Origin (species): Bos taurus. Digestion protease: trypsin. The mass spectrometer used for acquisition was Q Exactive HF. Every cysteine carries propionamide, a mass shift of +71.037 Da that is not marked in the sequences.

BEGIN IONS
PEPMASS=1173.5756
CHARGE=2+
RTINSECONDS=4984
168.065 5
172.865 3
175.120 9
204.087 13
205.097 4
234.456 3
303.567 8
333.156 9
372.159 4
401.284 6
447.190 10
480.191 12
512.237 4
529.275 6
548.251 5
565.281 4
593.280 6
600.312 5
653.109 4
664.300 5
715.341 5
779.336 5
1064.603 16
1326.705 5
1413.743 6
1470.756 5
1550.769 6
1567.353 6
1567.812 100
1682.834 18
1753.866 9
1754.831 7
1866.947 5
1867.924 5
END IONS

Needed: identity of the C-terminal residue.
Arginine, i.e. R.

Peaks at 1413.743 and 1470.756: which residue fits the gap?
The observed gap, 57.013, agrees with the residue mass of glycine (G), 57.021.

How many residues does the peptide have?
Peptide length = 21 residues.

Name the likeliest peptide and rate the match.
GFQM[Oxidation]LADPGSFDSNTFTLLLR
Match confidence: firm, 99%

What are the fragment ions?
175.120,y1
401.284,y3
1064.603,y9
1326.705,y11
1413.743,y12
1470.756,y13
1567.812,y14
1682.834,y15
1753.866,y16
1866.947,y17
205.097,b2
333.156,b3
480.191,b4
593.280,b5
664.300,b6
779.336,b7
1550.769,y14-NH3
529.275,b5-CH4SO
600.312,b6-CH4SO
715.341,b7-CH4SO
565.281,a5
447.190,internal M[Oxidation]LAD

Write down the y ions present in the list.
y1, y3, y9, y11, y12, y13, y14, y15, y16 and y17.

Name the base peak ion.
The peak at m/z 1567.812 belongs to y14, i.e. the last 14 residues (PGSFDSNTFTLLLR), charge 1+.

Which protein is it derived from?
COMM domain-containing protein 3 (COMMD3, Q3SZ76), residues 10 to 30.

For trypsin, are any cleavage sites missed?
It has none.